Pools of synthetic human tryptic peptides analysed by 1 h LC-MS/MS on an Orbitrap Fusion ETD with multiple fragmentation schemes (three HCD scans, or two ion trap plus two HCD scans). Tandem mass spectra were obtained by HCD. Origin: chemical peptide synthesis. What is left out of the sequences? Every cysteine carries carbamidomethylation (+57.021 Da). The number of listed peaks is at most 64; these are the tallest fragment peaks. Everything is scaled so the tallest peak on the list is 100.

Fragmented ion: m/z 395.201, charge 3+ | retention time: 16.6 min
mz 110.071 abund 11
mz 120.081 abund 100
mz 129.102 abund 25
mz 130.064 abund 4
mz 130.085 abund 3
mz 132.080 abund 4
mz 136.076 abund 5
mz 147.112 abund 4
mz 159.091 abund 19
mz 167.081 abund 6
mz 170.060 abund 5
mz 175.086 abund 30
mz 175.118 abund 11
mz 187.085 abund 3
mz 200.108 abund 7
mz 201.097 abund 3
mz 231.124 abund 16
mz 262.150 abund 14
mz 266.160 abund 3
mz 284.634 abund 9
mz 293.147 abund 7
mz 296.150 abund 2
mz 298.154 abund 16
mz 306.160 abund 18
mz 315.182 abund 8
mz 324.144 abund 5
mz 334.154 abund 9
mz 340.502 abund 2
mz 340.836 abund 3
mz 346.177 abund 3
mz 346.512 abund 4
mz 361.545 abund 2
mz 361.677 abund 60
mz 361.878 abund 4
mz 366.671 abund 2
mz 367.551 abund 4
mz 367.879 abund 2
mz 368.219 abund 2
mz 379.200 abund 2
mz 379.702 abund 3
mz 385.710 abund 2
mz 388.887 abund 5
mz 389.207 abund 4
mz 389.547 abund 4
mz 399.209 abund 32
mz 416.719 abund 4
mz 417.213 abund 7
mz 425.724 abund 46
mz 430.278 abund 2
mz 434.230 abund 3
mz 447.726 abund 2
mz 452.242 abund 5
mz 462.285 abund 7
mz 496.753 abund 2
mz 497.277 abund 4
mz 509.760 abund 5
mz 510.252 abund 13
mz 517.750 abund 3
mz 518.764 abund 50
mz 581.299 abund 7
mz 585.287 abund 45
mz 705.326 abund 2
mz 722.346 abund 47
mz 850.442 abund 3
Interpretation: FWKHWHSR
Match confidence: 99%
Mods: none; Chemical formula: C58H74N18O10; Share of listed intensity explained: 75%; Bonds covered: 7 of 7; Precursor neutral mass: 1182.581 Da; Order not shown by the fragments: none
Peak identities: 120.081 -> imm(F), 361.677 -> y5^2, 518.764 -> y7^2, 722.346 -> y5, 425.724 -> y6^2, 585.287 -> y4, 399.209 -> y3, 159.091 -> imm(W), 306.160 -> a2, 262.150 -> y2, 510.252 -> y7-NH3^2, 175.118 -> y1, 110.071 -> imm(H), 284.634 -> y4-NH3^2, 334.154 -> b2, 315.182 -> internal-WK, 581.299 -> b4-H2O, 293.147 -> y4^2, 417.213 -> y6-NH3^2, 200.108 -> y3^2, 324.144 -> internal-HW, 509.760 -> y7-H2O^2, 452.242 -> internal-WKH, 416.719 -> y6-H2O^2, 346.512 -> y7^3 M+1, 346.177 -> y7^3, 266.160 -> internal-KH, 850.442 -> y6, 296.150 -> internal-HW-CO, 705.326 -> y5-NH3